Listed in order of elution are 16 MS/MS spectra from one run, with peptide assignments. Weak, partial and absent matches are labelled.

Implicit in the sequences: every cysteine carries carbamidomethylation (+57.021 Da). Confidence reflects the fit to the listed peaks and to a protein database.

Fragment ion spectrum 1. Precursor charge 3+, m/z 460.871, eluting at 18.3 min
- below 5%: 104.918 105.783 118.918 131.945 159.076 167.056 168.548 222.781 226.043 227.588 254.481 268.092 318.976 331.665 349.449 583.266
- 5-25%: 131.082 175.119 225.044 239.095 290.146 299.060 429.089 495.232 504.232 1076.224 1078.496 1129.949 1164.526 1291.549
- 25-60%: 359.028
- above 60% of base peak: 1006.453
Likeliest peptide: ESSAGTGESREDR, probability 0.65
Ions assigned: [(1006.453, "y9"), (1164.526, "y11"), (175.119, "y1"), (131.082, "int. SA-CO"), (290.146, "y2"), (331.665, "y5^2+"), (159.076, "int. SA")]

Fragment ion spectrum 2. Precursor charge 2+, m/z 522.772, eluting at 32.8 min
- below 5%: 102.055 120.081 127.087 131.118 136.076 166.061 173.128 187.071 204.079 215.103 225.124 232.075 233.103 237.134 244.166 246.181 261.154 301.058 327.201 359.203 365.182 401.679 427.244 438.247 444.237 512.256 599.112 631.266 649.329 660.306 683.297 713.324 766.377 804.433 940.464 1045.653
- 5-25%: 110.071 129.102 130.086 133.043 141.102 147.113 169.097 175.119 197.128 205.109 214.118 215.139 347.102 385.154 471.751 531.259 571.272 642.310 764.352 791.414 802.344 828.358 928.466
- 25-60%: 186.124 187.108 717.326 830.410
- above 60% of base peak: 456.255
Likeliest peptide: unidentified

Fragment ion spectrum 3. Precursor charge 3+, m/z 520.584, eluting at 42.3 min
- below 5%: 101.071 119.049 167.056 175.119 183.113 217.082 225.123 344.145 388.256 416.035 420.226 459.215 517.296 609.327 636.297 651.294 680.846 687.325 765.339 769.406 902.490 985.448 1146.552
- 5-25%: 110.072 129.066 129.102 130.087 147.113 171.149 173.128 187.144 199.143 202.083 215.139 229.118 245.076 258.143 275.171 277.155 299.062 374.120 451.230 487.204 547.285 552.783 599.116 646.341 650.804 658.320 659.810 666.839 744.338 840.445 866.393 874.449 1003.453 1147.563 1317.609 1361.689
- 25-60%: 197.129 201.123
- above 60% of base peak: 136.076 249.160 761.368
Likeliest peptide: EISNLHTESECLK, probability 0.90
Ions assigned: [(1317.609, "y11"), (129.102, "y1-H2O"), (1003.453, "y8"), (215.139, "a2"), (147.113, "y1"), (866.393, "y7"), (130.087, "y1-NH3"), (110.072, "Imm-H"), (650.804, "y11-NH3^2+"), (985.448, "y8-H2O"), (636.297, "y5"), (225.123, "b2-H2O"), (420.226, "y3"), (765.339, "y6")]

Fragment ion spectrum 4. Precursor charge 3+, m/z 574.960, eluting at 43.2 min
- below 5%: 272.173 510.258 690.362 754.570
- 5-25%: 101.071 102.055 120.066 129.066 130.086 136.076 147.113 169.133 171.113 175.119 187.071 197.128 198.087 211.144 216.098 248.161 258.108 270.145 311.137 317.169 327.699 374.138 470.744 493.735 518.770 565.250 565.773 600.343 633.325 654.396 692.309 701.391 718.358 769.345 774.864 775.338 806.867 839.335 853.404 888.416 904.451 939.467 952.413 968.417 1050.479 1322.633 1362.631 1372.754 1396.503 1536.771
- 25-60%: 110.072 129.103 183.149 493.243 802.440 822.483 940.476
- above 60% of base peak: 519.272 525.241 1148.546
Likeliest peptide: unassigned

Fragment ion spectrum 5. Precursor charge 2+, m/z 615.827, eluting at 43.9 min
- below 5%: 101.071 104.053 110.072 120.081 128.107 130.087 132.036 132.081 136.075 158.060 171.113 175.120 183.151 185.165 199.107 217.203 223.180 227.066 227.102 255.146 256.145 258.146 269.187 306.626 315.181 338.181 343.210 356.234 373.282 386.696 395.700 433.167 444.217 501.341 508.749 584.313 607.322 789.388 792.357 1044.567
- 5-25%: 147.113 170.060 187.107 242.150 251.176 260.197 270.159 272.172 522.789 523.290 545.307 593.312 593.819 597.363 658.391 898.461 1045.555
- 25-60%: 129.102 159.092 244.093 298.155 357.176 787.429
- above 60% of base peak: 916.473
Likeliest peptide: WKEELTTAPR, probability 0.99
Ions assigned: [(916.473, "y8"), (298.155, "b2-NH3"), (787.429, "y7"), (159.092, "Imm-W"), (658.391, "y6"), (545.307, "y5"), (522.789, "y9^2+"), (272.172, "y2"), (898.461, "y8-H2O"), (175.120, "y1"), (1044.567, "y9"), (444.217, "b3"), (607.322, "parent-NH3^2+"), (315.181, "b2"), (255.146, "y2-NH3"), (258.146, "int. KE"), (343.210, "y3")]

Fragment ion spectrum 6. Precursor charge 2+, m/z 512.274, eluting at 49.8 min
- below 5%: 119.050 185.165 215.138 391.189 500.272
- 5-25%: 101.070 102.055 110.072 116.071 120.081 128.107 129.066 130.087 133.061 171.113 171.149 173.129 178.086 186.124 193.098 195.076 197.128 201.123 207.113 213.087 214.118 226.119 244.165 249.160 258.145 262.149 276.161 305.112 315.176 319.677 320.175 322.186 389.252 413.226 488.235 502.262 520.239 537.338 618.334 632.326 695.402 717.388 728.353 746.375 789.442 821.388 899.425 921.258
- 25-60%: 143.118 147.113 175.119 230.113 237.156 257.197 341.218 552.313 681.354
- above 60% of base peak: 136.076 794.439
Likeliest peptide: TQLEYLTR, probability 0.85
Ions assigned: [(136.076, "Imm-Y"), (794.439, "y6"), (230.113, "b2"), (175.119, "y1"), (681.354, "y5"), (552.313, "y4"), (101.070, "Imm-Q"), (102.055, "Imm-E"), (213.087, "b2-NH3"), (389.252, "y3")]

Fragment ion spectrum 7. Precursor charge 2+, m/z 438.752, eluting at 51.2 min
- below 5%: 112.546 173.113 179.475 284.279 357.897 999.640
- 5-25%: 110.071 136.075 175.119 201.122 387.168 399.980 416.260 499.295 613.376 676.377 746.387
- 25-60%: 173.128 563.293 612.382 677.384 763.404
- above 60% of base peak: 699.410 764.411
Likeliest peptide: ISLM[Oxidation]QLR, probability 0.95
Ions assigned: [(699.410, "y6-CH4SO"), (173.128, "a2"), (563.293, "y4"), (612.382, "y5-CH4SO"), (763.404, "y6"), (416.260, "y3"), (499.295, "y4-CH4SO"), (175.119, "y1"), (676.377, "y5"), (201.122, "b2"), (746.387, "y6-NH3")]

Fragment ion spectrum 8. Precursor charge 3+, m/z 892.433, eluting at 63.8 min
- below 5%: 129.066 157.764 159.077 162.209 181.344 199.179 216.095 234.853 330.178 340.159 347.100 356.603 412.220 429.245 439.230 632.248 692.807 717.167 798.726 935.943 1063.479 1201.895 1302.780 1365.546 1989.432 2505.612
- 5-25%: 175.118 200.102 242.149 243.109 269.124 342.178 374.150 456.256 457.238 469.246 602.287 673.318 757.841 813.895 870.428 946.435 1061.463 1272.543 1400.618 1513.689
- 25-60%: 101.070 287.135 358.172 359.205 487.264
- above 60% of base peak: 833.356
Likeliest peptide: none found

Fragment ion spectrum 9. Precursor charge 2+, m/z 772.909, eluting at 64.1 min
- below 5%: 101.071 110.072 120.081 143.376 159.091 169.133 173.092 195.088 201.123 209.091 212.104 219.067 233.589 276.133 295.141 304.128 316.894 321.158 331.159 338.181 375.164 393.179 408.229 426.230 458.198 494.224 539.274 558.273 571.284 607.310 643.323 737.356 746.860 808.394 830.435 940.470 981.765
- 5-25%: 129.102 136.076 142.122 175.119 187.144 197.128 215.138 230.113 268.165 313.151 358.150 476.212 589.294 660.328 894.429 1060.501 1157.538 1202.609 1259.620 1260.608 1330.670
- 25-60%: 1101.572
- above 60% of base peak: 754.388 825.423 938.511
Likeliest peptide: ITAGTYIAPVGYYR, probability 0.99
Ions assigned: [(825.423, "y7"), (754.388, "y6"), (938.511, "y8"), (1101.572, "y9"), (1330.670, "y12"), (1202.609, "y10"), (197.128, "b2-H2O"), (1259.620, "y11"), (175.119, "y1"), (187.144, "a2"), (589.294, "b6-H2O"), (136.076, "Imm-Y"), (215.138, "b2"), (268.165, "b3-H2O"), (230.113, "int. TAG"), (808.394, "y7-NH3"), (173.092, "int. TA"), (737.356, "y6-NH3"), (338.181, "y2"), (607.310, "b6"), (558.273, "y4"), (426.230, "b5-H2O"), (393.179, "int. AGTY"), (321.158, "y2-NH3"), (212.104, "int. TAG-H2O"), (331.159, "int. TAGT")]

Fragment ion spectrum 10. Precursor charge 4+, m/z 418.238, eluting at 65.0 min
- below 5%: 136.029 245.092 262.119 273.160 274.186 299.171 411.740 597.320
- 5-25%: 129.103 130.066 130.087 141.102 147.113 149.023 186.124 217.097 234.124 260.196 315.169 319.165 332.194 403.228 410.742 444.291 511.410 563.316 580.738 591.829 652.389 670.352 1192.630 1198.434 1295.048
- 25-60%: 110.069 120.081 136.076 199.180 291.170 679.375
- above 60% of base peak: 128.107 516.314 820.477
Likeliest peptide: LINFGPAHPAAHGVLR, probability 0.90
Ions assigned: [(820.477, "y8"), (120.081, "Imm-F"), (110.069, "Imm-H"), (199.180, "a2"), (410.742, "y8^2+"), (234.124, "int. NF-CO"), (591.829, "y12^2+"), (652.389, "y6"), (444.291, "y4"), (563.316, "y11^2+"), (262.119, "int. NF")]

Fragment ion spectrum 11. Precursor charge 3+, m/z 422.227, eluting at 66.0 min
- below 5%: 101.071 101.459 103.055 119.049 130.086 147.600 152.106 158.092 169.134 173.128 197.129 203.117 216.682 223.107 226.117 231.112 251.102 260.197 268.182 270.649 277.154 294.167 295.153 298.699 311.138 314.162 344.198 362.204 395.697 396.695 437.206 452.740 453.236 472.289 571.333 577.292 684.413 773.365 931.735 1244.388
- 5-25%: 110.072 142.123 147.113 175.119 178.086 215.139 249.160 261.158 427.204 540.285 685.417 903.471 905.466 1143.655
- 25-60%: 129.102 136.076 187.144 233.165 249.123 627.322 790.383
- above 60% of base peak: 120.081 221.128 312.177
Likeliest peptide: ITFLYSLDHR, probability 0.99
Ions assigned: [(312.177, "y2"), (120.081, "Imm-F"), (221.128, "int. TF-CO"), (790.383, "y6"), (136.076, "Imm-Y"), (627.322, "y5"), (233.165, "int. FL-CO"), (249.123, "int. TF"), (187.144, "a2"), (175.119, "y1"), (903.471, "y7"), (261.158, "int. FL"), (249.160, "int. LY-CO"), (215.139, "b2"), (110.072, "Imm-H"), (427.204, "y3"), (540.285, "y4"), (395.697, "y6^2+"), (362.204, "b3"), (773.365, "y6-NH3"), (197.129, "b2-H2O"), (294.167, "y2-H2O"), (158.092, "y1-NH3"), (344.198, "b3-H2O"), (270.649, "y4^2+"), (223.107, "int. YS-CO"), (251.102, "int. YS"), (277.154, "int. LY"), (295.153, "y2-NH3"), (231.112, "int. TF-H2O"), (314.162, "y5^2+")]

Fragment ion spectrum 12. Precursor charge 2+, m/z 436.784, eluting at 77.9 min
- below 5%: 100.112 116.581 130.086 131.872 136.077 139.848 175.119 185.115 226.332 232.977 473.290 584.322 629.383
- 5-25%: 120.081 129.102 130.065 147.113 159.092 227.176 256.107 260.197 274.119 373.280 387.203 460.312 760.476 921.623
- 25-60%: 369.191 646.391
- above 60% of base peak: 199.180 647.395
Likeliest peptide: LIWSLLK, probability 0.98
Ions assigned: [(199.180, "a2"), (646.391, "y5"), (369.191, "int. IWS-H2O"), (260.197, "y2"), (159.092, "Imm-W"), (387.203, "int. IWS"), (460.312, "y4"), (227.176, "b2"), (147.113, "y1"), (129.102, "y1-H2O"), (373.280, "y3"), (274.119, "int. WS"), (256.107, "int. WS-H2O"), (130.086, "y1-NH3")]

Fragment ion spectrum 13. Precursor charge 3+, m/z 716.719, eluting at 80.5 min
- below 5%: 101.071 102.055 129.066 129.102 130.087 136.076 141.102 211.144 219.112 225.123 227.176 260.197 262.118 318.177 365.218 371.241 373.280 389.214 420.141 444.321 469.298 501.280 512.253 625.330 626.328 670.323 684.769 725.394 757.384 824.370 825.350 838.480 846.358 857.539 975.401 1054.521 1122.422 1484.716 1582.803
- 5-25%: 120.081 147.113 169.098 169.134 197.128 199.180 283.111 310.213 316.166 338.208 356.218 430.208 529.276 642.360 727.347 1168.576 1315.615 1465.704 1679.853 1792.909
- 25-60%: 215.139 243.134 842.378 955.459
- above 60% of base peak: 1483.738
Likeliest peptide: no confident match

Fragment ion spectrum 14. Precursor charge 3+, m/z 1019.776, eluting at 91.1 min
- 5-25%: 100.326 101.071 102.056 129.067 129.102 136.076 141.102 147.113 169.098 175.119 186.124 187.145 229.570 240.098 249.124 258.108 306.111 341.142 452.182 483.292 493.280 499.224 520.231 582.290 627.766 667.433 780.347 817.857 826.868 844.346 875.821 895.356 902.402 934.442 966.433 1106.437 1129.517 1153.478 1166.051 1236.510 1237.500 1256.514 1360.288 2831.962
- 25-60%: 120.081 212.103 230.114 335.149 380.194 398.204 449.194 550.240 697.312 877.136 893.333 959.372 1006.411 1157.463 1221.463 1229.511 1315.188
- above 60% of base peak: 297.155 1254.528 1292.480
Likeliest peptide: not identified
Part of the spectrum fits: HFVDM[Oxidation]SCIFTPAQTLADFDM[Oxidation]FTNCR [z=3] - y1 175.119, y2 335.149, y3 449.194, y4 550.240, y5 697.312, y6 844.346, b7 893.333, y7 959.372, b8 1006.411, y8 1106.437, b9 1153.478, y9 1221.463, b10 1254.528

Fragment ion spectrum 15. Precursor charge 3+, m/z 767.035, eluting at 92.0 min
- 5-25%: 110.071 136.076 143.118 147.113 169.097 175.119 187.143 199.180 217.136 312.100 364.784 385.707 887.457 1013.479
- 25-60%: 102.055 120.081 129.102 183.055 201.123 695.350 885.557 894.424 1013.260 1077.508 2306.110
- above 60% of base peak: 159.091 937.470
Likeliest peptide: no confident match

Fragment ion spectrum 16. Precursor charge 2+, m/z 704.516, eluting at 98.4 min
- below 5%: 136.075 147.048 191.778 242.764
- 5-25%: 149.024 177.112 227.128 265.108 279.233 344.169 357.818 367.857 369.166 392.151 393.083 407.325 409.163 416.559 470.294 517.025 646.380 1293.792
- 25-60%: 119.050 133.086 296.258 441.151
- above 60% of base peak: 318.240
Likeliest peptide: no reliable match

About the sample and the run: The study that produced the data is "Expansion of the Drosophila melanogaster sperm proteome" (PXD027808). The sample was prepared from Drosophila melanogaster. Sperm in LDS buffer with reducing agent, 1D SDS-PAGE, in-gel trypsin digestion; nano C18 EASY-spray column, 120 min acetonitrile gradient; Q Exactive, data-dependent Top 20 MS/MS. The sample: strain: w1118; material: sperm from seminal vesicles; time: 7 days old; medium: cornmeal medium. Digestion protease: trypsin. Instrument for these spectra: Q Exactive.